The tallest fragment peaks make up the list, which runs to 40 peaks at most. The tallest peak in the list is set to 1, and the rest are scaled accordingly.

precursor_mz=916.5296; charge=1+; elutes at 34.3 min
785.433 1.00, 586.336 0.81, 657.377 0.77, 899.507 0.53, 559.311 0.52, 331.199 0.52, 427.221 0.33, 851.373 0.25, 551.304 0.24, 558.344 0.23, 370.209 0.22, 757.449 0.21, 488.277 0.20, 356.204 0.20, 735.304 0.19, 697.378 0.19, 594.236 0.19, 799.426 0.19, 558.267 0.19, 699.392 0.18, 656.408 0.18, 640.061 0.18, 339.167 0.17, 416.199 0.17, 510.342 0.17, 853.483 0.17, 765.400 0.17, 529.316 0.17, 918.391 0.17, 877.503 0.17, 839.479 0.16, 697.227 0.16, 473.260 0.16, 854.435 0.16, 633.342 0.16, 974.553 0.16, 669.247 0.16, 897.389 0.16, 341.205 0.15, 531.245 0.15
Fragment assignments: y3 +AQI = 331.199 | y6 +GGI = 558.344 | b5 = 473.260 | b6 +I = 586.336 | b7 +A = 657.377 | b8 +Q = 785.433 | a8 = 757.449 | precursor-NH3 = 899.507 | int GIAQ = 370.209
Candidate: KMVGGIAQI
P(correct): 0.80
Other contenders: RSQTLAQL (0.20)

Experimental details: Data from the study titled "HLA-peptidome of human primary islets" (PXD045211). Source species: Homo sapiens. Sample details: material: pancreatic islets; clinical group: non-diabetic donor; treatment: none (untreated); extract: HLA class I-bound peptides (W6/32 immunoprecipitation). These are peptides measured without any protease digest. Instrument for these spectra: timsTOF SCP.